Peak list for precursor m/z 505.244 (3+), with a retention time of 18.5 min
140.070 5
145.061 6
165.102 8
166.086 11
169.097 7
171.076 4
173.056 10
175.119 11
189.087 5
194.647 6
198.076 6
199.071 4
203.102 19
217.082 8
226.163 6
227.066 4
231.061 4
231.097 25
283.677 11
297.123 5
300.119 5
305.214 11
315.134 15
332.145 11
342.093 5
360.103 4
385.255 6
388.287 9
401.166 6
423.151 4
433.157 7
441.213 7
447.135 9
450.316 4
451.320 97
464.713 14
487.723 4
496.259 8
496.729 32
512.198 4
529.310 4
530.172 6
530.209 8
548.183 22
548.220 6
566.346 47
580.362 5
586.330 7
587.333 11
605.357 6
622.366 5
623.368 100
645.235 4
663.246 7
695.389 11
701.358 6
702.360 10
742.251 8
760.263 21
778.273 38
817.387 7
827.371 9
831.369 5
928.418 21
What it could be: {"TETSEDDLGDK(tmtpro)": "99%"}
Chemical formula: C55[13C]7H101N13[15N]2O28
Cleavages seen: 8 of 10
Protein's organism: Mus musculus
Precursor neutral mass: 1512.710 Da
Residues whose order the peaks leave open: T1-E2, S4-E5
Interpreted peaks:
mz,ion
145.061,int GD-CO
171.076,int TS-H2O
173.056,int GD
189.087,int TS
199.071,int SE-H2O
203.102,a2
217.082,int SE
226.163,y1++
231.061,int DD
231.097,b2
283.677,y2++
305.214,tag ion
332.145,b3
342.093,int EDD-H2O
360.103,int EDD
401.166,b4-H2O
433.157,int TSED
447.135,int SEDD
451.320,y1
530.209,b5-H2O
548.220,b5
566.346,y2
605.357,y3-H2O
623.368,y3
645.235,b6-H2O
663.246,b6
760.263,b7-H2O
778.273,b7

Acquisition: The sample comes from Mus musculus. Experimental condition: extract: streptavidin-enriched biotinylated proteins; fraction: fraction 1. Protein digestion was performed with trypsin. Method used for fragmentation: HCD.